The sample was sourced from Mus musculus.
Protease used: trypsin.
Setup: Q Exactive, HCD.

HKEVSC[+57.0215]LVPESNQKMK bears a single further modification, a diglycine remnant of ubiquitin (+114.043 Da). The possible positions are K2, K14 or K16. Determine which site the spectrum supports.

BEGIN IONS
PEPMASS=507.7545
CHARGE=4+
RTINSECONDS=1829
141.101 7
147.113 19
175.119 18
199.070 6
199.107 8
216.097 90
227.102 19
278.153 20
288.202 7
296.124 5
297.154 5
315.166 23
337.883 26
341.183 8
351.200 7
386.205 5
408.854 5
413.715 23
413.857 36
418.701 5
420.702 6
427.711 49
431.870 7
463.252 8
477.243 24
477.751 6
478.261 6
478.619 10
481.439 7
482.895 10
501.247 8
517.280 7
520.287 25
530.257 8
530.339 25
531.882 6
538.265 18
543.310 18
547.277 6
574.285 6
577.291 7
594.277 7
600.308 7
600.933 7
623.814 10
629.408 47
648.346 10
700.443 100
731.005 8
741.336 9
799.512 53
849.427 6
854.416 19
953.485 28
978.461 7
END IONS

The modification sits at K14, so the peptide is HKEVSC[+57.0215]LVPESNQK[+114.0429]MK. When tested against y1 at 147.113 and y2 at 278.153, the placement at K14 holds and the placement at K16 does not. What is seen for b7^2 at 427.711, y3 at 520.287 and b8 at 953.485 fits K14 and does not fit K2.

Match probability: 0.99
Assigned peaks: y1 147.11 | y2 278.15 | b7-18^2 418.70 | b7^2 427.71 | b8^2 477.24 | y3 520.29 | y8^2 538.27 | y4 648.35 | b6 741.34 | y6 849.43 | b7 854.42 | b8 953.49 | y7 978.46